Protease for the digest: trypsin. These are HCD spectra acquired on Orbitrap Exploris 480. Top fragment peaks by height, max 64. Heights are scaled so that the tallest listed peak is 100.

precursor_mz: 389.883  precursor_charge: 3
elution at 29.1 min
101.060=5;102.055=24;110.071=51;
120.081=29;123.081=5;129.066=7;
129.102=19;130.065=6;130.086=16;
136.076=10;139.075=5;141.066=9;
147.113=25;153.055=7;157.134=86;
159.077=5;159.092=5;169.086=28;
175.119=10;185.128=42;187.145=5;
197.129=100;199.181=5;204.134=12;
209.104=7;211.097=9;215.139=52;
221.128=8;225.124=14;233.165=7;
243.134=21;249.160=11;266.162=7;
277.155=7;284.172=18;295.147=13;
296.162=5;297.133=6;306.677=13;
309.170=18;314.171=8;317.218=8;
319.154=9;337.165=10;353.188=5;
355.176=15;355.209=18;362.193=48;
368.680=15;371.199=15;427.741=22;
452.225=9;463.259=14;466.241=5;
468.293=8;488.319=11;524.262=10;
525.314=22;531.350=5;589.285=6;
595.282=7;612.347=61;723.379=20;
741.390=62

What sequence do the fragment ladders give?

A neutral mass of 1166.627 Da follows from the precursor at m/z 389.883 with charge 3+.

y series read C-terminus first; origin at water plus a proton (19.018):
y1 147.113: +128.095 = K
y2 284.172: +137.059 = H
y3 355.209: +71.037 = A
y4 468.293: +113.084 = L/I
y5 525.314: +57.021 = G
y6 612.347: +87.033 = S
y7 741.390: +129.043 = tentatively E
From the end of the y ladder to the whole peptide (MH+): 426.24 = a gap of unknown composition

b ions in order from the N-terminus, measured from a proton (1.007):
b2 243.134: +242.127 = a gap that could be E + L/I, or K + N
b3 314.171: +71.037 = A

b 314.171 plus y 741.390 differs from the neutral mass plus two protons by 113.08 = L/I

Partial sequence: (242.127 Da)AL(129.043 Da)SGLAHK. Mass does not tell L from I, so L stands for either.

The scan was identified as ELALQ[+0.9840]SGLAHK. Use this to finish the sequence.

242.127 = EL (calculated 242.127)
129.043 = Q[+0.9840] (calculated 129.043)
The peptide's calculated mass is 1166.630 Da.

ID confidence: confident, 99%
Explained peaks: 102.055 a1+ | 110.071 Imm-H | 129.102 y1-H2O+ | 130.086 y1-NH3+ | 147.113 y1+ | 157.134 internal LA-CO | 185.128 internal LA | 209.104 internal AH | 215.139 a2+ | 225.124 b2-H2O+ | 243.134 b2+ | 266.162 y2-H2O+ | 284.172 y2+ | 296.162 b3-H2O+ | 306.677 y6++ | 314.171 b3+ | 355.209 y3+ | 362.193 y7-H2O++ | 371.199 y7++ | 427.741 y8++ | 463.259 y9++ | 468.293 y4+ | 525.314 y5+ | 612.347 y6+ | 723.379 y7-H2O+ | 741.390 y7+